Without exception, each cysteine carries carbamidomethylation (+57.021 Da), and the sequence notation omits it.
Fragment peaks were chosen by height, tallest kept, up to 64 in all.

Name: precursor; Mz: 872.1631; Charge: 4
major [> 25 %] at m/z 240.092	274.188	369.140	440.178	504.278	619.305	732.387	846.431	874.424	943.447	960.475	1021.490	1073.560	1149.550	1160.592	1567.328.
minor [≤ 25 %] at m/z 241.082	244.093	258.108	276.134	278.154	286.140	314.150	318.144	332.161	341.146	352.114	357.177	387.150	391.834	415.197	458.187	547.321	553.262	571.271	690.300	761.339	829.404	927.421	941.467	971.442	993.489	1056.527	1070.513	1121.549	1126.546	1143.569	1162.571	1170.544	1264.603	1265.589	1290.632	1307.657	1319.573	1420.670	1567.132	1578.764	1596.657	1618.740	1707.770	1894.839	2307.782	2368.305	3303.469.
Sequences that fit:
  EQEALGDLGDDFKLNEDTSTFSLNNLDTEVR | 0.90
Calculated mass: 3484.6118 Da; Intensity explained: 63%; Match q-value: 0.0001; Measured neutral mass: 3484.623 Da
Peak assignments: 241.082: b2-NH3, 244.093: internal NE, 258.108: b2, 274.188: y2, 286.140: internal LGD, 357.177: internal LNE, 369.140: b3-H2O, 387.150: b3, 440.178: b4-H2O, 458.187: b4, 504.278: y4, 553.262: b5-H2O, 571.271: b5, 619.305: y5, 732.387: y6, 829.404: y7-NH3, 846.431: y7, 943.447: y8-NH3, 960.475: y8, 1056.527: y9-NH3, 1073.560: y9, 1143.569: y10-NH3, 1160.592: y10, 1290.632: y11-NH3, 1307.657: y11, 1420.670: y25-H2O²⁺, 1578.764: y14-H2O

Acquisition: Organism(s): Schistosoma mansoni. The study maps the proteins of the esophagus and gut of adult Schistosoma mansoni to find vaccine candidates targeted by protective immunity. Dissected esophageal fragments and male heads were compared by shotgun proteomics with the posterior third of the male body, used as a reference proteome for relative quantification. Enzyme: trypsin.